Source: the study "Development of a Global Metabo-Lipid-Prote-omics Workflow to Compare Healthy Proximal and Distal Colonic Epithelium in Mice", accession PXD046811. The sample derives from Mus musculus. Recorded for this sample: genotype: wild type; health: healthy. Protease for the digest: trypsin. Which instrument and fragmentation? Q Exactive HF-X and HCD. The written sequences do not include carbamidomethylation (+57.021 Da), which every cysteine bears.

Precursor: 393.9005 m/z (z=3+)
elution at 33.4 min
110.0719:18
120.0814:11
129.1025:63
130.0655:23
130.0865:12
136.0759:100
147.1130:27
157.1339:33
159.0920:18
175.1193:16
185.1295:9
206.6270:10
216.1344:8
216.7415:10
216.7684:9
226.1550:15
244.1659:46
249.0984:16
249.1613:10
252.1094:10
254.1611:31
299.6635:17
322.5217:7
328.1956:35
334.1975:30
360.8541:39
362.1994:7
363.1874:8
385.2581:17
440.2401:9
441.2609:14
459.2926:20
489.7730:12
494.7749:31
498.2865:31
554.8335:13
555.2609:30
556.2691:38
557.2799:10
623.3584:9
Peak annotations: 147.1130 (y(1) +K); 441.2609 (y(7)^2); 498.2865 (y(8)^2 +N); 554.8335 (y(9)^2 +L); 185.1295 (b(2) +AL); 129.1025 (y(1)-18); 130.0865 (y(1)-17); 489.7730 (y(8)-17^2); 157.1339 (a(2)); 110.0719 (immonium H)
Putative peptide: ALNHLKENLK
Match confidence: 0.90
Elemental formula: C52H90N16O15 | Calculated mass: 1178.6772 Da | Bonds covered: 4 of 9 | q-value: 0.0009 | From protein: Dual specificity mitogen-activated protein kinase kinase 4 (Map2k4, P47809) | Residues: 213-222 | Neutral mass: 1178.680 Da